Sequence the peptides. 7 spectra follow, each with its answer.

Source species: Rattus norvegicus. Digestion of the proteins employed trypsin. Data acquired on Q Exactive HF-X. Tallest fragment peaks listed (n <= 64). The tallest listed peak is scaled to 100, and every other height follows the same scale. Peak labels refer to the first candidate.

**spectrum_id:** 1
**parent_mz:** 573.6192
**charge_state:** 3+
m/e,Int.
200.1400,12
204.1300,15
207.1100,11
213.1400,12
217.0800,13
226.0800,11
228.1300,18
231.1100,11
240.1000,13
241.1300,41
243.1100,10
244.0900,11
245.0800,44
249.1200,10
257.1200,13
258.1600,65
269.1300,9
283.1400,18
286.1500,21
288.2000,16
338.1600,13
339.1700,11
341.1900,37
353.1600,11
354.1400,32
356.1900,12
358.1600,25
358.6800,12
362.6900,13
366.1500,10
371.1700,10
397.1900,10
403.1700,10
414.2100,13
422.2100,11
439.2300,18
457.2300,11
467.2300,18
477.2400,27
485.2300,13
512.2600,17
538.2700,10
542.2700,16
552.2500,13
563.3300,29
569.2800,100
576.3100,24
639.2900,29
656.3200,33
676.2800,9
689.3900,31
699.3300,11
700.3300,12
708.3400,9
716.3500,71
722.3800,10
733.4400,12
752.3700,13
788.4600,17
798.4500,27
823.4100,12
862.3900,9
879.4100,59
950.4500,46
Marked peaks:
  243.1100 int(QN)
  258.1600 a2
  286.1500 b2
  341.1900 y3
  358.6800 y7++
  366.1500 int(GGNH)
  371.1700 int(QQN)
  397.1900 b3-NH3
  414.2100 b3
  512.2600 y5
  542.2700 b4
  552.2500 y6-NH3
  569.2800 y6
  639.2900 b5-NH3
  656.3200 b5
  699.3300 y7-NH3
  716.3500 y7
  752.3700 b6-NH3
  823.4100 b7-NH3
  862.3900 y8-NH3
  879.4100 y8
  950.4500 y9
Top candidate: WVQQNIAYFGGNHGK, firm

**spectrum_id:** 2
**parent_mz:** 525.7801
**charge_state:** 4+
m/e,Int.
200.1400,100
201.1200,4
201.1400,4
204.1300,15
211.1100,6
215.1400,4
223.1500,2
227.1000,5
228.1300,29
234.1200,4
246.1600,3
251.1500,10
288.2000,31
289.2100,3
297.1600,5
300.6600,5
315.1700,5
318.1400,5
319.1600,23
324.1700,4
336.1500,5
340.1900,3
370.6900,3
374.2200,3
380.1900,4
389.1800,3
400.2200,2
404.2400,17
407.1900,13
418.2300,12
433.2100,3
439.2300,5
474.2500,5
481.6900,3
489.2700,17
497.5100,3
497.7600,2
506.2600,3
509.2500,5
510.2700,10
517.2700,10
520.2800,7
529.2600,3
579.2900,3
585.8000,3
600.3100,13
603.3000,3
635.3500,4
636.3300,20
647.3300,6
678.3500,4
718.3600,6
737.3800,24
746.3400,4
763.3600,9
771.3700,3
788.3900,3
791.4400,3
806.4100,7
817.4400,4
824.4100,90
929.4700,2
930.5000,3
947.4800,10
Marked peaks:
  211.1100 y3-H2O++
  251.1500 b2
  297.1600 b6++
  324.1700 y5++
  380.1900 b3
  400.2200 y7-H2O++
  439.2300 y3
  497.5100 y18++++
  497.7600 y18++++ M+1
  510.2700 y4
  529.2600 b10++
  585.8000 b11++
  635.3500 y11++
  647.3300 y5
  718.3600 y6
  817.4400 y7
  930.5000 y8
Top candidate: LHEVGGTHPELLVAHAYTR, good

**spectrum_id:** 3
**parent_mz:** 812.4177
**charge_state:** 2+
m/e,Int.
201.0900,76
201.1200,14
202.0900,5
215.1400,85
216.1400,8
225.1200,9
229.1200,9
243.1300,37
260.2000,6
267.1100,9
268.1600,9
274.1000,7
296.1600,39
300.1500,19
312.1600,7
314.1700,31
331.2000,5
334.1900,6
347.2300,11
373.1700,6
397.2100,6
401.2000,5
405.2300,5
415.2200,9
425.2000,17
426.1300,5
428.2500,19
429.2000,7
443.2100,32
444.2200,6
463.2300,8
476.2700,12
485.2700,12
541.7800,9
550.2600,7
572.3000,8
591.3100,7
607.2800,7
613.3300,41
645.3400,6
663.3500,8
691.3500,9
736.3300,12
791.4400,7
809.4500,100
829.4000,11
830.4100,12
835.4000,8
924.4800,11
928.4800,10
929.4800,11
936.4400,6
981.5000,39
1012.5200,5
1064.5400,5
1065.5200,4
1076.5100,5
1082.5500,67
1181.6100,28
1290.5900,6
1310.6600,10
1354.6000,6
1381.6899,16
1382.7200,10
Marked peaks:
  215.1400 a2
  225.1200 b2-H2O
  229.1200 int(EV)
  243.1300 b2
  260.2000 y2
  267.1100 int(HE)
  296.1600 b3-H2O
  314.1700 b3
  347.2300 y3
  373.1700 int(VTGD)
  401.2000 int(AEVT)
  405.2300 y7++
  415.2200 a4
  425.2000 b4-H2O
  443.2100 b4
  463.2300 int(PVHE)
  476.2700 y4
  541.7800 y10++
  550.2600 int(PVHES)
  591.3100 y11++
  613.3300 y5
  663.3500 int(PVHESL)
  691.3500 y13++
  791.4400 y7-H2O
  809.4500 y7
  924.4800 y8
  981.5000 y9
  1064.5400 y10-H2O
  1065.5200 y10-NH3
  1082.5500 y10
  1181.6100 y11
  1310.6600 y12
  1381.6899 y13
Top candidate: EIAEVTGDPVHESLK, firm

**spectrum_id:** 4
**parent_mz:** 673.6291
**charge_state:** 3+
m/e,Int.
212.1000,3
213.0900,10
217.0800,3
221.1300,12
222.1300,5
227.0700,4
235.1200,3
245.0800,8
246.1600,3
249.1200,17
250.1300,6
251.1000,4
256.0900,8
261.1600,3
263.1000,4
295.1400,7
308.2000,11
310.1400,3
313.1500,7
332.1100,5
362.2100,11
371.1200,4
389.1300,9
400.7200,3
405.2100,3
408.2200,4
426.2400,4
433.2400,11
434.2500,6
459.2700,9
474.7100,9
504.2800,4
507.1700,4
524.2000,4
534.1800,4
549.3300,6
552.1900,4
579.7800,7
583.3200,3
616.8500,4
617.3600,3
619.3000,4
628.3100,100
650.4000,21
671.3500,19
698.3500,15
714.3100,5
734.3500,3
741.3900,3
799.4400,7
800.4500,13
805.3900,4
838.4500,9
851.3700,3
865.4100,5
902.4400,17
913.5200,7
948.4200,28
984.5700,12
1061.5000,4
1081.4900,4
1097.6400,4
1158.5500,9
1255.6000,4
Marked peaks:
  256.0900 b3-H2O
  310.1400 int(PDP)
  332.1100 int(SED)
  371.1200 b4-H2O
  389.1300 b4
  474.7100 y8++
  524.2000 a5
  534.1800 b5-H2O
  552.1900 b5
  579.7800 y10++
  619.3000 y11-H2O++
  628.3100 y11++
  714.3100 y6
  734.3500 y13++
  851.3700 y7
  948.4200 y8
  1061.5000 y9
  1158.5500 y10
  1255.6000 y11
Top candidate: GSEDYPDPPLPHSYSSDR, good

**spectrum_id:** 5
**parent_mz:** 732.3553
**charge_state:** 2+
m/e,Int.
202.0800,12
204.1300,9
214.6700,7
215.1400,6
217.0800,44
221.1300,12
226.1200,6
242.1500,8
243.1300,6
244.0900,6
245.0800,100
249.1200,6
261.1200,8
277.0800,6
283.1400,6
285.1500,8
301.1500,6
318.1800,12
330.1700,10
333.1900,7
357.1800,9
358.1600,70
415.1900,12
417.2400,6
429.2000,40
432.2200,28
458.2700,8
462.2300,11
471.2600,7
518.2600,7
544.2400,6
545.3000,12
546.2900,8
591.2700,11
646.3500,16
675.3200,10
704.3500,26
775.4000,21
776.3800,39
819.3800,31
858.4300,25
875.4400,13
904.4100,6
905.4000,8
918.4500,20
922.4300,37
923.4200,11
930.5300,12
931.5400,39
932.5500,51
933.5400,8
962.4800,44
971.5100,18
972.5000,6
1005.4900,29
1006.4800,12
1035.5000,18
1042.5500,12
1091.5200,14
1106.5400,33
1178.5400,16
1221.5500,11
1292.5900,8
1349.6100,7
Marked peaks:
  215.1400 int(TI)
  217.0800 a2
  245.0800 b2
  301.1500 y3-NH3
  318.1800 y3
  330.1700 a3
  358.1600 b3
  415.1900 y4-NH3
  429.2000 b4
  432.2200 y4
  518.2600 y9++
  545.3000 y5
  646.3500 y6
  775.4000 y7
  858.4300 y8-CH4SO
  904.4100 y8-H2O
  905.4000 y8-NH3
  922.4300 y8
  971.5100 y9-CH4SO
  1035.5000 y9
  1042.5500 y10-CH4SO
  1106.5400 y10
Top candidate: DEIAIM[Oxidation]ETINNGK, firm

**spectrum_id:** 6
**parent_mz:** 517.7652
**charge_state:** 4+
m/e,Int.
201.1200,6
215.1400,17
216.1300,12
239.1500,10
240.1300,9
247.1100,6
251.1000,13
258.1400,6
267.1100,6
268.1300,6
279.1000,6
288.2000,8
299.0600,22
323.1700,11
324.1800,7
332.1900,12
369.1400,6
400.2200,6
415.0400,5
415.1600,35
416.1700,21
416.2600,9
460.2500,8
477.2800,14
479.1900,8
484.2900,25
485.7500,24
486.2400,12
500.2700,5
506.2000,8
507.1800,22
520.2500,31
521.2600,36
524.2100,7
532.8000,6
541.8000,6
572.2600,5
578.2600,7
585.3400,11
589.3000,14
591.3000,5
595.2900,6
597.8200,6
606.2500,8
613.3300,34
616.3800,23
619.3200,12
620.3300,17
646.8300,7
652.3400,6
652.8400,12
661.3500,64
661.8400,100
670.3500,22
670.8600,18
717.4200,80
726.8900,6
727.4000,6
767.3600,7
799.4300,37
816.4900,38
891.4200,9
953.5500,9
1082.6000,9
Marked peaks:
  239.1500 b2-NH3
  258.1400 y2-NH3
  400.2200 y7++
  460.2500 y4
  484.2900 b4
  572.2600 y5-NH3
  585.3400 a5
  589.3000 y5
  613.3300 b5
  646.8300 y11++
  799.4300 y7
  891.4200 b7
Top candidate: VRIDEYDYSKPIEGQQK, good

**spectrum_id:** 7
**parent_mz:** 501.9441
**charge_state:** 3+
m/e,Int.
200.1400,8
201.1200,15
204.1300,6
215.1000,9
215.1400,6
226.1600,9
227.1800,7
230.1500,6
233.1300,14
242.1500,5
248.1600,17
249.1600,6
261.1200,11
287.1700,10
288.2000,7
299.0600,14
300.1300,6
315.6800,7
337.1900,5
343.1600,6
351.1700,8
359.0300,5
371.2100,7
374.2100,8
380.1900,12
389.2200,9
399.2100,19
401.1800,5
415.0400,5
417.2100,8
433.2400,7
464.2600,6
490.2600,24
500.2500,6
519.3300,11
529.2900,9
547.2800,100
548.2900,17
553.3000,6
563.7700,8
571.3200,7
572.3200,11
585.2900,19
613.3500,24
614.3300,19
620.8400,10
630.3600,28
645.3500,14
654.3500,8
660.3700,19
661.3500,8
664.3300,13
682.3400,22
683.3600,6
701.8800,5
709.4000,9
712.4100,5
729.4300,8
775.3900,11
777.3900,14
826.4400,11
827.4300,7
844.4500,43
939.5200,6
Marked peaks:
  215.1400 b2
  287.1700 y3-CH4SO
  351.1700 y3
  389.2200 y7++
  464.2600 y4
  490.2600 y9++
  613.3500 y12-CH4SO++
  645.3500 y12++
  664.3300 y6
  701.8800 y13++
  709.4000 b7-H2O
Top candidate: TLGRPTTLAEIM[Oxidation]GK, good